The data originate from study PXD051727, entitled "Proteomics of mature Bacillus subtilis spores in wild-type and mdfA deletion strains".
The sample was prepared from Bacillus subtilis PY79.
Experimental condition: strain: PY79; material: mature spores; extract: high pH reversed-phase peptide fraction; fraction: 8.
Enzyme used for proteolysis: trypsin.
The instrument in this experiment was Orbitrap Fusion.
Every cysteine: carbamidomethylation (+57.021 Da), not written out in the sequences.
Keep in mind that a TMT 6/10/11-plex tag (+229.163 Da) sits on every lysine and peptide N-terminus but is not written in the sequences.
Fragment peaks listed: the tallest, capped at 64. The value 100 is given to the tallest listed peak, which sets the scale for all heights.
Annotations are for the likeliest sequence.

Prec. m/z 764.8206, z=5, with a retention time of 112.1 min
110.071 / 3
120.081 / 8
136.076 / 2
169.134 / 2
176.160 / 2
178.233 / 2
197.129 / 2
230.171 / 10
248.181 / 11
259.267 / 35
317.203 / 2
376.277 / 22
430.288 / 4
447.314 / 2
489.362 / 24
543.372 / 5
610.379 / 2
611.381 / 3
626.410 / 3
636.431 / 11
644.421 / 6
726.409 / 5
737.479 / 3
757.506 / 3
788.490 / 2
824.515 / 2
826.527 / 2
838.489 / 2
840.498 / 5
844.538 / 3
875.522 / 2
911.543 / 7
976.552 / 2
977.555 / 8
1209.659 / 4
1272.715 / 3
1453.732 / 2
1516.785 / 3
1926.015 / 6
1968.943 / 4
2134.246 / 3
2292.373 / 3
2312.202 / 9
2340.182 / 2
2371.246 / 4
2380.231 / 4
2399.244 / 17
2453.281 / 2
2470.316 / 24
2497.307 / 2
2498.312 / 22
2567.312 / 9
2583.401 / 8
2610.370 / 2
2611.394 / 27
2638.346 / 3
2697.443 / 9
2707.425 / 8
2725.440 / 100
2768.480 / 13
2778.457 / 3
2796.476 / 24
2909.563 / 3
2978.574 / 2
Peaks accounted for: {"376.277": "y1", "489.362": "y2", "636.431": "y3", "737.479": "y4", "824.515": "y5", "911.543": "y6", "317.203": "b1", "430.288": "b2", "543.372": "b3", "644.421": "b4", "757.506": "b5", "844.538": "b6", "1209.659": "b9", "1453.732": "b11", "1926.015": "b13", "2312.202": "b16", "2399.244": "b17", "2498.312": "b18", "2611.394": "b19", "2725.440": "b20", "2796.476": "b21", "2909.563": "b22", "626.410": "b4-H2O", "826.527": "b6-H2O", "2707.425": "b20-H2O", "2778.457": "b21-H2O", "2978.574": "b23-H2O", "2371.246": "a17", "2470.316": "a18", "2583.401": "a19", "2697.443": "a20", "2768.480": "a21", "120.081": "Imm-F", "136.076": "Imm-Y", "230.171": "whole tag"}
Candidate: SLLTLSYSDEDKDRTESVLNAISSTFLK [99%]
Modifications: only the fixed ones
Monoisotopic mass: 3819.0762 Da
Precursor mass error: -2.5 ppm
Intensity explained: 76%
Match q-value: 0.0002
Species: Bacillus subtilis
Measured neutral mass: 3819.067 Da